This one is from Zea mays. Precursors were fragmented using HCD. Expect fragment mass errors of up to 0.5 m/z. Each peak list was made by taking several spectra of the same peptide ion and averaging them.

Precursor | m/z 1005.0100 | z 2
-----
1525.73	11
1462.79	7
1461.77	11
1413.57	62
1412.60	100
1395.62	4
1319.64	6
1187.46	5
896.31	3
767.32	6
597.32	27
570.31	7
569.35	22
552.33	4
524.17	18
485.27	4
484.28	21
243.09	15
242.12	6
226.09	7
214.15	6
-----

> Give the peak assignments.
y3 +WYR 524.17, y5 +QD 767.32, y6 +E 896.31, y8 +QY 1187.46, y10 +PQ 1412.60, y11 +I 1525.73, b2 +KI 242.12, b4 +EI 484.28, b5 +I 597.32, y10-NH3 1395.62, a2 214.15, a5 569.35, b4 isotope 485.27, y10 isotope 1413.57

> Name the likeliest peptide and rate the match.
KIEIIPQQYEQDWYR
Chance of being right: 0.99
Not ruled out: nothing close

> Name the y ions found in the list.
y3, y5, y6, y8, y10 and y11.